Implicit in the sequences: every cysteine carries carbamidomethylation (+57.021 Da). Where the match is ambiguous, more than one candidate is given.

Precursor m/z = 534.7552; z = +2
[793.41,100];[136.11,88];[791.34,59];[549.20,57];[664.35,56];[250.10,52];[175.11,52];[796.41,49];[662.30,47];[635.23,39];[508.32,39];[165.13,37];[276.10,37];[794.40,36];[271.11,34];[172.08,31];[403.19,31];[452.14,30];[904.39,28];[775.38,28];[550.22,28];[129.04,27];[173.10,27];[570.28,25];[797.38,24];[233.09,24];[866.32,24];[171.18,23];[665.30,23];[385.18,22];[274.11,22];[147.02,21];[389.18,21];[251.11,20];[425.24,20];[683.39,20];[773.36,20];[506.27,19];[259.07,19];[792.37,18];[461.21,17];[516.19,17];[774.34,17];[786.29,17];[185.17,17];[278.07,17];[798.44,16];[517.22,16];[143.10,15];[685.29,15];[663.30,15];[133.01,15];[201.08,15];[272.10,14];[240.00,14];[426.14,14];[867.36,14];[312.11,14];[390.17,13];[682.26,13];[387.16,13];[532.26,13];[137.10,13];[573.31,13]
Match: NYEICLEK
Estimated probability: 99%
Chemical formula: C46H73N11O16S
Calculated monoisotopic mass: 1067.4957 Da
Precursor error: +0.1 ppm
Intensity explained: 41%
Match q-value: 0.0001
From protein: Uncharacterized protein (Tery_1548, Q115J6)
Order not shown by the fragments: N1-Y2
Annotated peaks: y1 (147.02), y2 (276.10), y3 (389.18), y4 (549.20), y5 (662.30), y6 (791.34), b2 (278.07), b6 (793.41), y1-H2O (129.04), y2-NH3 (259.07), y6-H2O (773.36), b6-H2O (775.38), b7-H2O (904.39), a2 (250.10), Imm-Y (136.11), y4 isotope (550.22), y5 isotope (663.30), y6 isotope (792.37), b6 isotope (794.40)

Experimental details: Source species: Trichodesmium erythraeum IMS101. Sample conditions: strain: IMS101. Protein cleavage by trypsin. Instrument | Orbitrap Fusion. Expect fragment mass errors of up to 0.5 m/z.